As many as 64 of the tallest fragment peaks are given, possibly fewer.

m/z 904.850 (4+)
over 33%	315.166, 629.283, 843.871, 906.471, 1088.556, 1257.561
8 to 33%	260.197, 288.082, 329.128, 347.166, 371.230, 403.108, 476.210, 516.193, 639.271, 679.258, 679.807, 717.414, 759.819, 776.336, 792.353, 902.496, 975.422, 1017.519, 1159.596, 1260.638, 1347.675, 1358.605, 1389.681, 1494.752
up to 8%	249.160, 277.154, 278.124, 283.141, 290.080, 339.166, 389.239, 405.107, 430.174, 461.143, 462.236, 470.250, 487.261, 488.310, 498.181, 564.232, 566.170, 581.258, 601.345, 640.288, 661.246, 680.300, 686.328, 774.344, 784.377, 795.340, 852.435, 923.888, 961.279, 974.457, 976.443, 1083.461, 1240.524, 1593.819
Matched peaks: 347.166 (y3) | 476.210 (y4) | 639.271 (y5) | 776.336 (y6) | 975.422 (y8) | 1257.561 (y11) | 629.283 (y11^2) | 1358.605 (y12) | 679.807 (y12^2) | 759.819 (y13^2) | 795.340 (y14^2) | 843.871 (y15^2) | 923.888 (y16^2) | 516.193 (b5) | 679.258 (b6) | 792.353 (b7) | 1240.524 (y11-NH3) | 498.181 (b5-H2O) | 661.246 (b6-H2O) | 283.141 (PGQ internal) | 288.082 (DDG internal) | 329.128 (C(cam)PA internal) | 403.108 (DDGD internal) | 405.107 (C(cam)ED internal) | 430.174 (HYE internal) | 461.143 (DGC(cam)Q internal)
Possible identities:
1. LDDGDYLC(cam)EDGC(cam)QNN(deam)C(cam)PAC(cam)TPGQAQHYEGDR - 30%
2. LDDGDYLC(cam)EDGC(cam)QN(deam)NC(cam)PAC(cam)TPGQAQHYEGDR - 25%
3. LDDGDYLC(cam)EDGC(cam)Q(deam)NNC(cam)PAC(cam)TPGQAQHYEGDR - 25%
4. LDDGDYLC(cam)EDGC(cam)QNNC(cam)PAC(cam)TPGQAQHYEGDR via the M+1 peak - 5%
Protein match: IgGFc-binding protein (FCGBP, Q9Y6R7); Species: Homo sapiens

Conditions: The sample comes from Homo sapiens. Sample details: material: colon mucosa biopsy (sigmoid); clinical group: healthy control; method: nanoLC C18, Q Exactive Plus, positive DDA, label-free. Digestion protease: trypsin. The method of fragmentation was HCD.